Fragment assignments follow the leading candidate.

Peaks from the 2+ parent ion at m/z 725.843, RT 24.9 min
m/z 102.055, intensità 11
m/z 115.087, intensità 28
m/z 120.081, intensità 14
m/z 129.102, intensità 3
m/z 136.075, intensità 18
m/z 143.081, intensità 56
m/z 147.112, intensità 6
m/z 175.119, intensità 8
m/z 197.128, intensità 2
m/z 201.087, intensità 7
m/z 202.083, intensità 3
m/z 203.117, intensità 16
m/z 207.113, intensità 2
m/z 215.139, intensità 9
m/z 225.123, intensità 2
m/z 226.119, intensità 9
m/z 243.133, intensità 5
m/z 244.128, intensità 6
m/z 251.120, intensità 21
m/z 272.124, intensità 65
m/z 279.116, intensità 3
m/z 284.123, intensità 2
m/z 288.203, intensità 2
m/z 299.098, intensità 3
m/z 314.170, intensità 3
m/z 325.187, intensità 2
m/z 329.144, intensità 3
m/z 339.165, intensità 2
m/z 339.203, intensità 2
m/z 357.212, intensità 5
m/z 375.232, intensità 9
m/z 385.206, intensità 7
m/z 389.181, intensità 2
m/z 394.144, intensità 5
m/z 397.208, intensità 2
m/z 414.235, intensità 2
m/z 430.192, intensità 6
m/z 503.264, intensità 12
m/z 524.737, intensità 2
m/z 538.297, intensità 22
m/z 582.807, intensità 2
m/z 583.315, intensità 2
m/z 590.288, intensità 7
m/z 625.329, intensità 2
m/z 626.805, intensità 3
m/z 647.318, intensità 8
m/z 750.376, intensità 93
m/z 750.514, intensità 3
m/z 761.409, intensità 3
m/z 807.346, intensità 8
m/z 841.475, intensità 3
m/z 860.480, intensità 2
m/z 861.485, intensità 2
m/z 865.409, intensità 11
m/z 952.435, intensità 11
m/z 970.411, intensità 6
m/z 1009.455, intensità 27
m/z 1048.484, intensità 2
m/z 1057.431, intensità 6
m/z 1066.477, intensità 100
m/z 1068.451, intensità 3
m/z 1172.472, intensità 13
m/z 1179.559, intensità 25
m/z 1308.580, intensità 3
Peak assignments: 102.06 E immonium, 115.09 a2, 136.08 Y immonium, 143.08 b2, 175.12 y1, 201.09 int AE, 202.08 int GGS, 215.14 int EL-CO, 225.12 int EL-H2O, 243.13 int EL, 244.13 a3, 272.12 b3, 288.20 y2, 314.17 int AEL, 357.21 a4, 375.23 y3, 385.21 b4, 524.74 y10-H2O++, 538.30 y4, 590.29 y11++, 750.38 y6, 865.41 y7, 952.44 y8, 1009.46 y9, 1066.48 y10, 1179.56 y11
First choice: AAELGGSDPDYSIR
How sure: 99%
Mods: none; Elemental formula: C61H95N17O24; Matched intensity: 74%; Bond coverage: 11 of 13; Protein: Catalase (NEZAVI_LOCUS596, A0A9P0DZT8); Protein positions: 246-259; Neutral mass: 1449.671 Da

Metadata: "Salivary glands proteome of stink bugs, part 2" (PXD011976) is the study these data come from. Organism: Nezara viridula. Recorded for this sample: material: salivary glands; sex and stage: mature female; extract: soluble protein extract, trypsin digest. The digestion used trypsin. Spectra from Q Exactive Plus.